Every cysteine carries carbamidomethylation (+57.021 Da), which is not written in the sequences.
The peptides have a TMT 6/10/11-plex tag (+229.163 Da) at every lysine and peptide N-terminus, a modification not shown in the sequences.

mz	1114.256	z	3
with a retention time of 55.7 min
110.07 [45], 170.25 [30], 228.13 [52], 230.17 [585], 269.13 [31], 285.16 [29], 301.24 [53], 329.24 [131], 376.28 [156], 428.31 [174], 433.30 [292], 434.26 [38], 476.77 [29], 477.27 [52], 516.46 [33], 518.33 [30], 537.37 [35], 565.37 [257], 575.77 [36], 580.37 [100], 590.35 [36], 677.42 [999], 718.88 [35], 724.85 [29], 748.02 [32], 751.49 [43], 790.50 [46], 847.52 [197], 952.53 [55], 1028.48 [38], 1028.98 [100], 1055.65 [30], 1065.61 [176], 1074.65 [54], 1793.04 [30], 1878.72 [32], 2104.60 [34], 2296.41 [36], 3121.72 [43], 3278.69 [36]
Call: VVHICNLPEGSCTENDVINLGLPFGK
Reliability: fairly high
Modified residues: only the fixed ones; Cleavages seen: 12 of 25; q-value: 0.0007; Protein's organism: Mus musculus; Precursor neutral mass: 3339.746 Da; Order taken from the database: I4-N6, P8-I18, N19-L20
Peak annotations:
- 110.07: Imm-H
- 228.13: int(NL)
- 230.17: cleaved tag
- 285.16: int(NLG)
- 301.24: a1
- 329.24: b1
- 376.28: y1
- 428.31: b2
- 433.30: y2
- 476.77: b6(2+)
- 537.37: a3
- 565.37: b3
- 580.37: y3
- 677.42: y4
- 790.50: y5
- 847.52: y6
- 952.53: b6
- 1065.61: b7
- 1074.65: y8

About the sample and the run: Sample from Mus musculus. Conditions of this sample: strain: C57BL/6 background; material: tibialis anterior muscle; health: mixed: healthy and Duchenne muscular dystrophy models; time: 80 weeks of age; multiplexed genotypes: wild type, mdx, mdx52 (3 mice each); fraction: IEF fraction 67. The protease used was trypsin. The fragmentation method was HCD, and the measurements were made on Q Exactive.